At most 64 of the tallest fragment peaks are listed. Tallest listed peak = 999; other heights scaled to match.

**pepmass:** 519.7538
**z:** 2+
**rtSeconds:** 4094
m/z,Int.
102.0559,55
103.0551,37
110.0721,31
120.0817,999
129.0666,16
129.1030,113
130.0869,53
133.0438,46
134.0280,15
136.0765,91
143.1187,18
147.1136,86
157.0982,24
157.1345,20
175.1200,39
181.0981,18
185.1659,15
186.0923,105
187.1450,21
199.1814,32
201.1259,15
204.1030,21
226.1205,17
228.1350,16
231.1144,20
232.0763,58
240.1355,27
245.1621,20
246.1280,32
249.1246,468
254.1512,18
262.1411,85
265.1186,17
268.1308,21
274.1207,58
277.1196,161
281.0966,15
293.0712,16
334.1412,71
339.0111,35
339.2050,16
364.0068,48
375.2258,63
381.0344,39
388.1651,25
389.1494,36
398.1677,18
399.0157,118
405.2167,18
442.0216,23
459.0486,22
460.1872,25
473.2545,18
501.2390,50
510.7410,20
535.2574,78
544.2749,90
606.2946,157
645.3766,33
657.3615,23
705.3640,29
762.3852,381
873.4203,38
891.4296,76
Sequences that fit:
* FQ(+0.98)GVAC(+57.02)LDK: 99%
PTMs: deamidation on Q2 and carbamidomethylation on C6; Calculated monoisotopic mass: 1037.4852 Da; Share of listed intensity explained: 70%; Protein match: Myeloid cell nuclear differentiation antigen (MNDA, P41218); Location: 56-64; Species: Homo sapiens; Stretches of unproven order: none
Fragment ions: 120.0817 (immonium F), 249.1246 (a2), 762.3852 (y7), 277.1196 (b2), 606.2946 (y5), 129.1030 (y1-H2O), 147.1136 (y1), 262.1411 (y2), 535.2574 (y4), 891.4296 (y8), 334.1412 (b3), 375.2258 (y3), 232.0763 (internal AC(+57.02)), 130.0869 (y1-NH3), 133.0438 (immonium C(cam)), 873.4203 (y8-H2O), 389.1494 (internal C(+57.02)LD), 705.3640 (y6), 460.1872 (internal AC(+57.02)LD), 388.1651 (internal GVAC(+57.02)), 157.0982 (internal GV), 268.1308 (y4²⁺), 228.1350 (internal GVA)

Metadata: Organism of origin: Homo sapiens. Sample details: method: Q Exactive, LC-MS/MS. Cleaved with trypsin. Fragmentation: HCD.